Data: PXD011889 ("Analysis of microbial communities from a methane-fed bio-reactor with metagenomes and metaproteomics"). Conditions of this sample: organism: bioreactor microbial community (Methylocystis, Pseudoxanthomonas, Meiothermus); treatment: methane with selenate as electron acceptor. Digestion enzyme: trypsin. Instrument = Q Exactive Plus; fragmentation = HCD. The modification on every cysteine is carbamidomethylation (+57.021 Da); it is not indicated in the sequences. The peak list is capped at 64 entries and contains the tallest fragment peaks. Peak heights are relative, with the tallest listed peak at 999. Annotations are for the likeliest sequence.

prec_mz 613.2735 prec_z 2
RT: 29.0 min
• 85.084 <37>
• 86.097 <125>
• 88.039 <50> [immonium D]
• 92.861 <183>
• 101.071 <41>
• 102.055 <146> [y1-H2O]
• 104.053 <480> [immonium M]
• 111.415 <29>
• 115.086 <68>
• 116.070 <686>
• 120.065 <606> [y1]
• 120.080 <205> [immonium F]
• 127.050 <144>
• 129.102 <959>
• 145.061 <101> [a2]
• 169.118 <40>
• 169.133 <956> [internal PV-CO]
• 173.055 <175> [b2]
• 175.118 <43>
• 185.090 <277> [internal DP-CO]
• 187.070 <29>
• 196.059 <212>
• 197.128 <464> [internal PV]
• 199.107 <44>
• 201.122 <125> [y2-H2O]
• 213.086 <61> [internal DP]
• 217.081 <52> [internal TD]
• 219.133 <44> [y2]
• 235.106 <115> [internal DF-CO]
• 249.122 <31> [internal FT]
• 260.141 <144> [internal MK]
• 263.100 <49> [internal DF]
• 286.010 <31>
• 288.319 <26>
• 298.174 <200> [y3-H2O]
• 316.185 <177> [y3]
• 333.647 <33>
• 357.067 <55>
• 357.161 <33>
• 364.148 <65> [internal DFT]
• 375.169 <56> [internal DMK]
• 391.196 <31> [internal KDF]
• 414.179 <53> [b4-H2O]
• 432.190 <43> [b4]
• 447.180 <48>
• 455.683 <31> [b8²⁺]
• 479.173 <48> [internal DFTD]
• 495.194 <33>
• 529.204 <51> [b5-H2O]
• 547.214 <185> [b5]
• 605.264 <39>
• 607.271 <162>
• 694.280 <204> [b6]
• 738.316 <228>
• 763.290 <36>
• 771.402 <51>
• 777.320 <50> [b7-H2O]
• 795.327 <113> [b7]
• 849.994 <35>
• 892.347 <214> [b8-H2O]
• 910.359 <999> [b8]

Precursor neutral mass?
1224.532 Da; that is (m/z − 1.00728) times 2.

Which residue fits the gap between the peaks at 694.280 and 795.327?
For a gap of 101.047, the match is threonine (T), with residue mass 101.048.

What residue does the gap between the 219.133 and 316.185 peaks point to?
The gap amounts to 97.052; the matching residue is proline (P) at residue mass 97.053.

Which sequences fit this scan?
GDMKDFTDPVT
Confidence: confident

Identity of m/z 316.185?
m/z 316.185 is labelled y3, which refers to the last 3 residues (PVT), charge 1+.

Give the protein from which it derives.
Methane monooxygenase/ammonia monooxygenase subunit B (LMG27198_06180, A0A9W6GU36, Methylocystis echinoides), residues 157 to 167; number of other genes with the same peptide: 2.

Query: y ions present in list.
y1, y2 and y3.

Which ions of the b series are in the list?
b2, b4, b5, b6, b7 and b8.